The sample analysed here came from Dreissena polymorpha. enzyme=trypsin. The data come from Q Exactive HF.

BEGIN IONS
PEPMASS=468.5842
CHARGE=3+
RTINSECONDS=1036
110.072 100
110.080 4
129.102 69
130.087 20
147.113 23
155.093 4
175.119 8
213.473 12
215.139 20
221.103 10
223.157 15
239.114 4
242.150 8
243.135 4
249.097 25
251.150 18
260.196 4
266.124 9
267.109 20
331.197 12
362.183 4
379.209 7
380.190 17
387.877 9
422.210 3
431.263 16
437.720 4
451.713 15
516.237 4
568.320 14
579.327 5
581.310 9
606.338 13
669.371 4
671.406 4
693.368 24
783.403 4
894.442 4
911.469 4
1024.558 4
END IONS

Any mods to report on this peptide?
No reportable modification.

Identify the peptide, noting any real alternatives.
IEHLQNTHGNLK - 99%

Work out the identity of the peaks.
- 147.11: y1
- 260.20: y2
- 431.26: y4
- 568.32: y5
- 669.37: y6
- 783.40: y7
- 911.47: y8
- 1024.56: y9
- 581.31: y10++
- 387.88: y10+++
- 243.14: b2
- 380.19: b3
- 129.10: y1-H2O
- 130.09: y1-NH3
- 894.44: y8-NH3
- 362.18: b3-H2O
- 215.14: a2
- 221.10: int. TH-H2O
- 223.16: int. HL-CO
- 239.11: int. TH
- 242.15: int. LQ
- 249.10: int. EH-H2O
- 251.15: int. HL
- 267.11: int. EH
- 379.21: int. HLQ
- 110.07: immonium H